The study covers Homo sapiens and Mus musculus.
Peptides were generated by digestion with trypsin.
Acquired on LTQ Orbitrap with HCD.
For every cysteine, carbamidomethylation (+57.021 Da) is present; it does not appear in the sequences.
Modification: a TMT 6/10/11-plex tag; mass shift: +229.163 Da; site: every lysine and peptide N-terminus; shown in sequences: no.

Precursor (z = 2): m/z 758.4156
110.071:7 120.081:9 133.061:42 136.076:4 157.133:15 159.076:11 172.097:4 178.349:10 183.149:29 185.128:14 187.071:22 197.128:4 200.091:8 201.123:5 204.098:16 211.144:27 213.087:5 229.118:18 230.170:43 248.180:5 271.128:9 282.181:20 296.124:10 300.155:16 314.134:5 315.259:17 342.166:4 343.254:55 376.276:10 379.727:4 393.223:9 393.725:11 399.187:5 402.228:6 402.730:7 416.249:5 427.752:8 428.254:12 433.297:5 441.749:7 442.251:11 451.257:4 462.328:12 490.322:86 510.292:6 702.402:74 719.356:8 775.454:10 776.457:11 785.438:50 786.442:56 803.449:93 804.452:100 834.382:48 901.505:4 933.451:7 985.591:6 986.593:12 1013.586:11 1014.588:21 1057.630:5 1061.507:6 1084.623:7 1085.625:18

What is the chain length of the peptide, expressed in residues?
12 residues.

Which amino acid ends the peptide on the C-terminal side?
N, that is, asparagine.

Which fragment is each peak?
133.061 → y1 +N
204.098 → y2 +A
343.254 → b1 +L
490.322 → b2 +F
702.402 → b4 +PD
803.449 → b5 +T
1013.586 → b7 +PL
1084.623 → b8 +A
187.071 → y2-NH3
785.438 → b5-H2O
315.259 → a1
462.328 → a2
775.454 → a5
985.591 → a7
157.133 → int(LA-CO)
183.149 → int(PL-CO)
185.128 → int(LA)
201.123 → int(LD-CO)
211.144 → int(PL)
213.087 → int(PD)
229.118 → int(LD)
282.181 → int(PLA)
296.124 → int(PDT-H2O)
300.155 → int(ALD)
314.134 → int(PDT)
510.292 → int(PLALD)
120.081 → immonium F
230.170 → tag ion

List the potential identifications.
1) LFPDTPLALDAN (confidence 99%)

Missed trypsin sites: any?
None.

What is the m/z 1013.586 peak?
The ion at m/z 1013.586 is b7, corresponding to the first 7 residues (LFPDTPL), charge 1+.

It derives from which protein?
Interleukin enhancer-binding factor 3 (ILF3, Q12906, Homo sapiens), residues 588 to 599.

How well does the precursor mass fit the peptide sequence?
Calculation gives m/z 758.4165, hence an error of -1.1 ppm.